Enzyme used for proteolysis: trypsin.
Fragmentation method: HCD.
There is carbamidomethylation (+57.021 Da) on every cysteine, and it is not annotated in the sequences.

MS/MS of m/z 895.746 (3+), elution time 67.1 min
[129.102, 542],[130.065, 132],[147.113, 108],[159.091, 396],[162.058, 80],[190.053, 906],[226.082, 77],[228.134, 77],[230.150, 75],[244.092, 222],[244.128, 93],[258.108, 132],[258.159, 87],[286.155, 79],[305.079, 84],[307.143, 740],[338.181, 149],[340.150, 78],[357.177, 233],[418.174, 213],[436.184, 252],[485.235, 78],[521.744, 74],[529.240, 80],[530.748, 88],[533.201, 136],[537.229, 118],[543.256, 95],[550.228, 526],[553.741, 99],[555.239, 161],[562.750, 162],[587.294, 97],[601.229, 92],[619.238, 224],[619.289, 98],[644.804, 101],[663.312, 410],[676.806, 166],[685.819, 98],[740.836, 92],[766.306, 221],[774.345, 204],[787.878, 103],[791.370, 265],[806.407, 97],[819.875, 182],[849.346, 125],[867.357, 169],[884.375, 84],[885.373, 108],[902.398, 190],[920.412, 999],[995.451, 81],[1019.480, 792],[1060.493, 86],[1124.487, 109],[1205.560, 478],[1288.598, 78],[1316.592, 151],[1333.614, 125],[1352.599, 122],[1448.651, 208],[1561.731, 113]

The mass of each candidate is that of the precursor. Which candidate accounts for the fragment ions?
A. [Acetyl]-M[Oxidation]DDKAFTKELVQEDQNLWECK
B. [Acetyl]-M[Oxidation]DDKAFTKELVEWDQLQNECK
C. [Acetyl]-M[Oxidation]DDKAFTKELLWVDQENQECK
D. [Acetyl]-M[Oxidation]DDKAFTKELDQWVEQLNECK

D, [Acetyl]-M[Oxidation]DDKAFTKELDQWVEQLNECK. Per candidate, the matched b and y ions number 14 for A, 16 for B, 14 for C and 24 for D.

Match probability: 99%
What each peak is: 129.102 y1-H2O | 147.113 y1 | 159.091 immonium W | 162.058 a1 | 190.053 b1 | 228.134 internal-LN | 230.150 internal-TK | 244.092 internal-DQ | 244.128 internal-DK | 258.108 internal-EQ | 258.159 internal-WV-CO | 286.155 internal-WV | 305.079 b2 | 307.143 y2 | 357.177 internal-LDQ | 418.174 y3-H2O | 436.184 y3 | 485.235 internal-EQLN | 529.240 internal-DQWV | 533.201 y4-NH3 | 543.256 internal-LDQW | 550.228 y4 | 553.741 b9-H2O++ | 555.239 b5-CH4SO | 562.750 b9++ | 601.229 b5-H2O | 619.238 b5 | 619.289 b10++ | 663.312 y5 | 676.806 b11++ | 740.836 b12++ | 766.306 b6 | 774.345 y6-NH3 | 791.370 y6 | 849.346 b7-H2O | 867.357 b7 | 902.398 y7-H2O | 920.412 y7 | 995.451 b8 | 1019.480 y8 | 1060.493 b9-CH4SO | 1124.487 b9 | 1205.560 y9 | 1288.598 b11-CH4SO | 1316.592 y10-NH3 | 1333.614 y10 | 1352.599 b11 | 1448.651 y11 | 1561.731 y12